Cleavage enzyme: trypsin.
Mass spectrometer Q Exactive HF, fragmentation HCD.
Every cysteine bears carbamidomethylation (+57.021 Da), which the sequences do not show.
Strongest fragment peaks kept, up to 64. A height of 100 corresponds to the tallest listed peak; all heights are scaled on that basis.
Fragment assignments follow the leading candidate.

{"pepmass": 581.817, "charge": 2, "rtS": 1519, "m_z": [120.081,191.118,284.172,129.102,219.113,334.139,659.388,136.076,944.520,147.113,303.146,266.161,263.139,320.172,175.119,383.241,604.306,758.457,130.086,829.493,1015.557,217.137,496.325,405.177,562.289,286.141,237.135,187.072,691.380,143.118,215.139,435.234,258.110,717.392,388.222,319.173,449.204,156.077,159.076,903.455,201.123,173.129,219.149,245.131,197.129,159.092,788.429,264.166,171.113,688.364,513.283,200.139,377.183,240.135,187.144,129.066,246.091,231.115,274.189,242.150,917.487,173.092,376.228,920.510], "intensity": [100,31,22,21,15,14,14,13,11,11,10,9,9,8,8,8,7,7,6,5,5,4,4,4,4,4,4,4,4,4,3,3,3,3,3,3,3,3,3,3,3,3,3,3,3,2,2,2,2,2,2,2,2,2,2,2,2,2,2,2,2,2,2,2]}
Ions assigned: F immonium 120.08, y1-H2O+ 129.10, y1-NH3+ 130.09, Y immonium 136.08, internal AV-CO 143.12, y1+ 147.11, internal AD-CO 159.08, internal AV 171.11, internal AD 187.07, a2+ 191.12, b2+ 219.11, internal VH 237.14, internal ADA 258.11, internal VY 263.14, y2-H2O+ 266.16, y2+ 284.17, internal DAV 286.14, b3+ 334.14, a4+ 377.18, y3+ 383.24, b4+ 405.18, internal DAVY 449.20, y4+ 496.33, internal YLVH 513.28, y5+ 659.39, y6+ 758.46, y7+ 829.49, y8+ 944.52, y9+ 1015.56
Proposed peptide: FADAVYLVHK, probability 99%
PTMs: none | Elemental formula: C56H83N13O14 | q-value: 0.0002